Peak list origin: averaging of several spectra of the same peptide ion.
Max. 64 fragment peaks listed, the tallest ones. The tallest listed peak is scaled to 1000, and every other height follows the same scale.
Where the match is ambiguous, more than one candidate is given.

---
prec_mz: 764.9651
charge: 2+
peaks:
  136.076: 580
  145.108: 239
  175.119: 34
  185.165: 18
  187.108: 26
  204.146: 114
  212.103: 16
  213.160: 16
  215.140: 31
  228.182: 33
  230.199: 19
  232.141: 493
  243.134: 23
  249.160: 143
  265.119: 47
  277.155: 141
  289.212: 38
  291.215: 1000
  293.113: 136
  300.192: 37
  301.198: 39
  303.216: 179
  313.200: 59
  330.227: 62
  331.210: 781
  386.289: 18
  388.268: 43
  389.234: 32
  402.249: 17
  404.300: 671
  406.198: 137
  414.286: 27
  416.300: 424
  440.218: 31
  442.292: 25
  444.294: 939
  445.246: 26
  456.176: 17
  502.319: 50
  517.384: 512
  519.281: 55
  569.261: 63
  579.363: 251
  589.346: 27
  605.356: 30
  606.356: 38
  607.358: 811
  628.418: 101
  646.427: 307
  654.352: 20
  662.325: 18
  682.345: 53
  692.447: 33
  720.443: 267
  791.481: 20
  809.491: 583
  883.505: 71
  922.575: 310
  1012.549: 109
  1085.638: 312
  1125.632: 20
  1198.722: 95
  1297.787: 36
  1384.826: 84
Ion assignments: 291.215 (y1) | 444.294 (b3) | 607.358 (b4) | 331.210 (b2) | 404.300 (y2) | 809.491 (y5) | 136.076 (immonium Y) | 517.384 (y3) | 232.141 (b1) | 416.300 (a3) | 1085.638 (y7) | 922.575 (y6) | 646.427 (y4) | 720.443 (b5) | 579.363 (a4) | 145.108 (whole tag) | 303.216 (a2) | 249.160 (internal IY-28) | 277.155 (internal IY) | 406.198 (internal IYE) | 293.113 (internal YE) | 204.146 (a1) | 1012.549 (b7) | 628.418 (y4-18) | 1198.722 (y8) | 883.505 (b6) | 569.261 (internal YIYE) | 313.200 (b2-18) | 519.281 (internal IYEL) | 265.119 (internal YE-28) | 1297.787 (y9) | 692.447 (a5) | 440.218 (internal YIY) | 215.140 (internal EL-28) | 589.346 (b4-18) | 243.134 (internal EL) | 1125.632 (b8) | 791.481 (y5-18) | 185.165 (internal VI-28) | 386.289 (y2-18) | 213.160 (internal VI)
Best candidate: [iTRAQ4plex]-SVIYIYELIK[iTRAQ4plex] - 99%
PTMs: an iTRAQ 4-plex tag on the N-terminus and an iTRAQ 4-plex tag on K10
Formula: C69[13C]6H121N13[15N]2O18
Matched intensity: 93%
Bonds covered: 9 of 9
Residues whose order the peaks leave open: none

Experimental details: Sample from Plasmodium falciparum. The peptide ions were fragmented by HCD.